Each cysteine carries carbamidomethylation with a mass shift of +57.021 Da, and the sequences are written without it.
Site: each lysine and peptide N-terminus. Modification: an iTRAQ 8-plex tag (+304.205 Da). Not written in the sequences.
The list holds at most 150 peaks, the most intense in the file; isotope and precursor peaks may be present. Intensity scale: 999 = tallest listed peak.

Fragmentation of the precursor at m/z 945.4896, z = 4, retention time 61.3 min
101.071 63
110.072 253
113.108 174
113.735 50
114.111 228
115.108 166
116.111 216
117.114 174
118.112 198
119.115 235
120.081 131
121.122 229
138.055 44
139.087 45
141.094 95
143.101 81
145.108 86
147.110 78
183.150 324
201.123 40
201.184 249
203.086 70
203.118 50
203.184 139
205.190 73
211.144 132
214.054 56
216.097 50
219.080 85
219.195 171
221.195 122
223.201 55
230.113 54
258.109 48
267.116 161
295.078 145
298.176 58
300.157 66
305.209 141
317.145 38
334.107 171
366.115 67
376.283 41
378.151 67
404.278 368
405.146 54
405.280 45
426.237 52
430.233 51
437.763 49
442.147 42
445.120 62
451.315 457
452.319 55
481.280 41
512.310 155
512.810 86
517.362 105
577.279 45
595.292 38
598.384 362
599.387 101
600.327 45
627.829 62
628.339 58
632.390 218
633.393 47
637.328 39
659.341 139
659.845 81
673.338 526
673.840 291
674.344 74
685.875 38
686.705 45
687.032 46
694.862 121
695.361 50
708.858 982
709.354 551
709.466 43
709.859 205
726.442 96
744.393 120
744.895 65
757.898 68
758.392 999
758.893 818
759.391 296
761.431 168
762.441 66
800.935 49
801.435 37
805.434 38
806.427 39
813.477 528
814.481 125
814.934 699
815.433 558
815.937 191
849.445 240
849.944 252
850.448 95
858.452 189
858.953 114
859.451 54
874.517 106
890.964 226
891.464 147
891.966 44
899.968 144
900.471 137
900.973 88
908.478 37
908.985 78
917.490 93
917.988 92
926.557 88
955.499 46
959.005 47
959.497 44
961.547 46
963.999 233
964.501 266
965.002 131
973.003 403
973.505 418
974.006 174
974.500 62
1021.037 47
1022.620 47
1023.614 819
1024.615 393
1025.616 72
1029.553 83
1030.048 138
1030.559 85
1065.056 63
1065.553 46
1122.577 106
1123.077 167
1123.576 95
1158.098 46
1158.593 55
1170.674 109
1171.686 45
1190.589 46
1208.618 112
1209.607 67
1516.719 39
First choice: VIDELSSCHAVLSTQLADAM[Oxidation]M[Oxidation]FPISQFK 0.99
Formula: C152[13C]14H268N40[15N]2O51S3; Backbone bonds with an ion: 25 of 27; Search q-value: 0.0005; From protein: Adaptor protein, phosphotyrosine interacting with PH domain and leucine zipper 1 (Appl1, A0ABK0M7T7); Residues: 92-119
Interpreted peaks:
* 451.315 = y1
* 598.384 = y2
* 726.442 = y3
* 813.477 = y4
* 926.557 = y5
* 1023.614 = y6
* 512.310 = y6²⁺
* 1170.674 = y7
* 404.278 = b1
* 517.362 = b2
* 632.390 = b3
* 761.431 = b4
* 874.517 = b5
* 961.547 = b6
* 1208.618 = b8
* 673.338 = b9²⁺
* 708.858 = b10²⁺
* 758.392 = b11²⁺
* 814.934 = b12²⁺
* 858.452 = b13²⁺
* 908.985 = b14²⁺
* 973.003 = b15²⁺
* 1029.553 = b16²⁺
* 1065.056 = b17²⁺
* 1122.577 = b18²⁺
* 1158.098 = b19²⁺
* 1190.589 = b8-H2O
* 849.445 = b13-H2O²⁺
* 899.968 = b14-H2O²⁺
* 963.999 = b15-H2O²⁺
* 1021.037 = b16-NH3²⁺
* 376.283 = a1
* 183.150 = internal PI-CO
* 201.123 = internal LS
* 211.144 = internal PI
* 216.097 = internal SQ
* 219.080 = internal AM[Oxidation]
* 230.113 = internal TQ
* 258.109 = internal ADA
* 295.078 = internal M[Oxidation]M[Oxidation]
* 298.176 = internal PIS
* 300.157 = internal LAD
* 317.145 = internal STQ
* 334.107 = internal DAM[Oxidation]
* 366.115 = internal AM[Oxidation]M[Oxidation]
* 405.146 = internal ADAM[Oxidation]
* 426.237 = internal PISQ
* 430.233 = internal LSTQ
* 442.147 = internal M[Oxidation]M[Oxidation]F
* 101.071 = Q immonium
* 110.072 = H immonium
* 305.209 = whole tag
* 113.108 = reporter
* 114.111 = reporter
* 115.108 = reporter
* 116.111 = reporter
* 117.114 = reporter
* 118.112 = reporter
* 119.115 = reporter
* 121.122 = reporter
* 405.280 = b1 isotope
* 452.319 = y1 isotope
* 512.810 = y6²⁺ isotope
* 599.387 = y2 isotope
* 633.393 = b3 isotope
* 673.840 = b9²⁺ isotope
* 674.344 = b9²⁺ 2nd isotope
* 709.354 = b10²⁺ isotope
* 709.859 = b10²⁺ 2nd isotope
* 758.893 = b11²⁺ isotope
* 759.391 = b11²⁺ 2nd isotope
* 762.441 = b4 isotope
* 814.481 = y4 isotope
* 815.433 = b12²⁺ isotope
* 815.937 = b12²⁺ 2nd isotope
* 849.944 = b13-H2O²⁺ isotope
* 850.448 = b13-H2O²⁺ 2nd isotope
* 858.953 = b13²⁺ isotope
* 859.451 = b13²⁺ 2nd isotope
* 900.471 = b14-H2O²⁺ isotope
* 900.973 = b14-H2O²⁺ 2nd isotope
* 964.501 = b15-H2O²⁺ isotope
* 965.002 = b15-H2O²⁺ 2nd isotope
* 973.505 = b15²⁺ isotope
* 974.006 = b15²⁺ 2nd isotope
* 974.500 = b15²⁺ 3rd isotope
* 1024.615 = y6 isotope
* 1025.616 = y6 2nd isotope
* 1030.048 = b16²⁺ isotope
* 1030.559 = b16²⁺ 2nd isotope
* 1065.553 = b17²⁺ isotope
* 1123.077 = b18²⁺ isotope
* 1123.576 = b18²⁺ 2nd isotope
* 1158.593 = b19²⁺ isotope
* 1171.686 = y7 isotope
* 1209.607 = b8 isotope

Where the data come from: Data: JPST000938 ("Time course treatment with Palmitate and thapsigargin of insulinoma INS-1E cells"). The origin of the sample is Rattus rattus. Sample conditions: material: INS-1E insulinoma cells; strain: INS-1E. Proteolysis was carried out with trypsin. The measurements used LTQ Orbitrap Velos as the mass spectrometer and HCD for fragmentation.